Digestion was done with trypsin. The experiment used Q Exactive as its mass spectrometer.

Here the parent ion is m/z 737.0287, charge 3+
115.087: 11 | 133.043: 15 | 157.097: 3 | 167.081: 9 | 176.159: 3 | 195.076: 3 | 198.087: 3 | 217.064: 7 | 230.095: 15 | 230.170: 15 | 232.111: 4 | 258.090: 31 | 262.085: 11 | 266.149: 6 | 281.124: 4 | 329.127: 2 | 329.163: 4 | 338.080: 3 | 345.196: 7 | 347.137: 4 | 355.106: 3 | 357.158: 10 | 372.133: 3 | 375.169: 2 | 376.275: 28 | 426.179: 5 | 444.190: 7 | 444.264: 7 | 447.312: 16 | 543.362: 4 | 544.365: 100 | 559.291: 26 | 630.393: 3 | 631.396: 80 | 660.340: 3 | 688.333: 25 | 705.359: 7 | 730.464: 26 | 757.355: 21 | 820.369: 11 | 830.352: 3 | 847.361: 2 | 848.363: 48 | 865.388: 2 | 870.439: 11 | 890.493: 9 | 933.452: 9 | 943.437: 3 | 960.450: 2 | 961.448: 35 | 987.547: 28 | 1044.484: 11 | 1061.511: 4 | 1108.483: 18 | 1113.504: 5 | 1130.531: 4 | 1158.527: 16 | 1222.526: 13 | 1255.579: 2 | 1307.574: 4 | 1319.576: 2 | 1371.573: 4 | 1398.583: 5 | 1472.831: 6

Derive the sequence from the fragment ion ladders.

The precursor appears at m/z 737.0287 with charge 3+; its neutral mass is 2208.064 Da.

y series, C-terminal residue first, counted from water plus a proton (19.018):
y1 376.275: +357.257 = K(+229.16)
y2 447.312: +71.037 = A
y3 544.365: +97.053 = P
y4 631.396: +87.031 = S
y5 730.464: +99.068 = V
y6 890.493: +160.029 = C(+57.02)
y7 987.547: +97.054 = P
The whole peptide (MH+) lies 1221.52 above the last y ion, matching a stretch that the mass alone does not identify

The b ladder begins at 1.007 (a proton) and is read from the N-terminus:
b1 345.196: +344.189 = D with the terminal +229.16
b2 444.264: +99.068 = V
b3 559.291: +115.027 = D
b4 688.333: +129.042 = E
b5 848.363: +160.030 = C(+57.02)
b6 961.448: +113.085 = L/I
b7 1108.483: +147.035 = M(+15.99)
b8 1222.526: +114.043 = N
b9 1319.576: +97.050 = P

The spectrum is assigned to [TMT6plex]-DVDEC[Carbamidomethyl]LM[Oxidation]NPC[Carbamidomethyl]VSPAK[TMT6plex], calculated mass 2208.063 Da. Note that the steps do not separate L from I.

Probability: 0.99
Peaks accounted for:
133.043,Imm-C(cam)
230.095,int. PC[Carbamidomethyl]-CO
230.170,intact tag
258.090,int. PC[Carbamidomethyl]
262.085,int. M[Oxidation]N
329.127,int. C[Carbamidomethyl]VS-H2O
345.196,b1+
347.137,int. C[Carbamidomethyl]VS
357.158,int. PC[Carbamidomethyl]V
372.133,int. NPC[Carbamidomethyl]
375.169,int. LM[Oxidation]N
376.275,y1+
444.190,int. PC[Carbamidomethyl]VS
444.264,b2+
447.312,y2+
544.365,y3+
559.291,b3+
631.396,y4+
660.340,a4+
688.333,b4+
730.464,y5+
820.369,a5+
830.352,b5-H2O+
848.363,b5+
890.493,y6+
933.452,a6+
943.437,b6-H2O+
961.448,b6+
987.547,y7+
1044.484,b7-CH4SO+
1108.483,b7+
1158.527,b8-CH4SO+
1222.526,b8+
1255.579,b9-CH4SO+
1319.576,b9+